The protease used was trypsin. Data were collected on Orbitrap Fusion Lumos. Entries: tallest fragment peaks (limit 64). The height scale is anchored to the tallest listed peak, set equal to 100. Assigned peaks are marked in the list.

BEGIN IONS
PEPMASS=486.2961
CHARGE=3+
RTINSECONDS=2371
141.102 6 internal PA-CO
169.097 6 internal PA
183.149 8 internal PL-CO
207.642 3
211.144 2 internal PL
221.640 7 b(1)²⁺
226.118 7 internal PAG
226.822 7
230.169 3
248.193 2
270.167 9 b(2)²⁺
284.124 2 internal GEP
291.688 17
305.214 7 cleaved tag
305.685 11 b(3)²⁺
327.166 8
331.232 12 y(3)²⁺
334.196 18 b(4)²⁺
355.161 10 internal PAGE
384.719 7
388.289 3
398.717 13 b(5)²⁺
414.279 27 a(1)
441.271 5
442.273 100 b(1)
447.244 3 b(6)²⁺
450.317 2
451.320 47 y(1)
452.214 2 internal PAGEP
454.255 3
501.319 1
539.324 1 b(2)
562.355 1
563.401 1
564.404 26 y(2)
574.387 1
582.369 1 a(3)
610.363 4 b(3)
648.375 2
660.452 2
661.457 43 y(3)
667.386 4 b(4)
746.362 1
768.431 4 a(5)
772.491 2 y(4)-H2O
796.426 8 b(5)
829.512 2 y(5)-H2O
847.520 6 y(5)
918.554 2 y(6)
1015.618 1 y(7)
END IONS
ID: [TMTpro]-HPAGEPLK[TMTpro] (prob. 0.99)
Precursor error: -2.1 ppm
Cleavages seen: 7 of 7